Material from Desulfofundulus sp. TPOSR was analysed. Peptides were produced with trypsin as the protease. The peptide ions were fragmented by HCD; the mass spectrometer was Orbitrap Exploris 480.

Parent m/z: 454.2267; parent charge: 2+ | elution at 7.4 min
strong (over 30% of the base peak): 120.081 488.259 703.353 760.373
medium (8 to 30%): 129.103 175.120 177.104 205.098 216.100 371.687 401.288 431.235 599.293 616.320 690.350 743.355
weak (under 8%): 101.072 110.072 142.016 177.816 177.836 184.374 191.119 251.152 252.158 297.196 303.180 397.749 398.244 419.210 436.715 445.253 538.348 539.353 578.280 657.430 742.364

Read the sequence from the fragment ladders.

Charge 2+ and m/z 454.2267 put the neutral mass of the precursor at 906.439 Da.

y ions in order from the C-terminus, measured from water plus a proton (19.018):
y1 175.120: +156.102 = R
y2 303.180: +128.060 = Q
y3 431.235: +128.055 = Q
y4 488.259: +57.024 = G
y5 616.320: +128.061 = Q
y6 703.353: +87.033 = S
y7 760.373: +57.020 = G
What is left from the last y ion to MH+: 147.07 = F

The sequence assigned to this spectrum is FGSQGQQR, and its computed mass is 906.431 Da.

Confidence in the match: 0.99
Annotation: y1 175.120, y2 303.180, y3 431.235, y4 488.259, y5 616.320, y6 703.353, y7 760.373, b2 205.098, y5-NH3 599.293, y7-H2O 742.364, y7-NH3 743.355, y7-H2O 2+ 371.687, a2 177.104, int SQ 216.100, imm. Q 101.072, imm. F 120.081